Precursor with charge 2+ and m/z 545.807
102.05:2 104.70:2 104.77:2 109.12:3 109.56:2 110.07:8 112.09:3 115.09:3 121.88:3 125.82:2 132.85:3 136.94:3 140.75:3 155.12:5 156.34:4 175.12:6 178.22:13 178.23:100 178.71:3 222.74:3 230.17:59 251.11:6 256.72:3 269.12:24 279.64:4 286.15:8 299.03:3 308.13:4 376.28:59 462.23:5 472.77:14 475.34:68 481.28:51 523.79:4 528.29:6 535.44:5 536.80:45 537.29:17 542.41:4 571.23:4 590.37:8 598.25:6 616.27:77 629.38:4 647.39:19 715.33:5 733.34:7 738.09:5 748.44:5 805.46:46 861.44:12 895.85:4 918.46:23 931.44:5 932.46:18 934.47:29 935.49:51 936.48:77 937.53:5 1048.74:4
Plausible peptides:
* ERGTGDVK[+229.1629] | confident
PTMs: a TMT 6/10/11-plex tag on K8
Molecular formula: C42[13C]4H80N13[15N]O16
Calculated mass: 1089.5981 Da
Share of listed intensity explained: 53%
Fragment assignments: 376.28 -> y1 | 475.34 -> y2 | 590.37 -> y3 | 647.39 -> y4 | 748.44 -> y5 | 805.46 -> y6 | 481.28 -> y7^2 | 286.15 -> b2 | 616.27 -> b6 | 715.33 -> b7 | 629.38 -> y4-18 | 472.77 -> y7-17^2 | 269.12 -> b2-17 | 598.25 -> b6-18 | 102.05 -> a1 | 536.80 -> precursor-18^2 | 537.29 -> precursor-17^2 | 112.09 -> imm R-17 | 230.17 -> tag ion

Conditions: Biological source: Rattus norvegicus. Proteolysis: trypsin. Instrument: Q Exactive; fragmentation: HCD.